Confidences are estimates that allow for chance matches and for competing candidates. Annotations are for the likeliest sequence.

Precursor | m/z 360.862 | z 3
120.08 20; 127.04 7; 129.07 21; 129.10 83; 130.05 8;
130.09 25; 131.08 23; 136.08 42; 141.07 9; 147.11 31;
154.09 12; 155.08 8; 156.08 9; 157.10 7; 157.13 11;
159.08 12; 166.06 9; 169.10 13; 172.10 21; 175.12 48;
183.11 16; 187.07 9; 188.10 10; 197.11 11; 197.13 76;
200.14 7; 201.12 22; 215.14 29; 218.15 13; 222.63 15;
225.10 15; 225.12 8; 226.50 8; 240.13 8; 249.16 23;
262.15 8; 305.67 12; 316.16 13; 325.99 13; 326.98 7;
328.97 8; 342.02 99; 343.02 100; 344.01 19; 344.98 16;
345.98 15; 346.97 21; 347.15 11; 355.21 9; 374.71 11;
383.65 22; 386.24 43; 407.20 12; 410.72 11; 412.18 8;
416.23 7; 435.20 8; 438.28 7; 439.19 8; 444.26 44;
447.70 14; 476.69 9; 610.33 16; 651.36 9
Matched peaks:
m/z 129.10: y1-H2O
m/z 386.24: y4
m/z 147.11: y1
m/z 215.14: a2
m/z 130.09: y1-NH3
m/z 201.12: y2-NH3
m/z 610.33: y6
m/z 218.15: y2
m/z 305.67: y6(2+)
m/z 410.72: y8-H2O(2+)
m/z 355.21: y7(2+)
m/z 262.15: y5(2+)
m/z 225.12: b2-H2O
m/z 200.14: y2-H2O
Assignment: EIEVSHPAAK, very high
Modified residues: none | Chemical formula: C47H77N13O16 | Backbone bonds with an ion: 6 of 9 | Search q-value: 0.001 | Order not fixed by the main ion series: E1-E3, P7-A8

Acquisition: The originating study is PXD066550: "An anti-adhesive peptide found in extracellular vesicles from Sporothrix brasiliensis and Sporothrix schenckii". Sample origin: Sporothrix sp. Enzyme used for proteolysis: trypsin. Peptides were fragmented with HCD and the spectra were recorded on Orbitrap Exploris 480.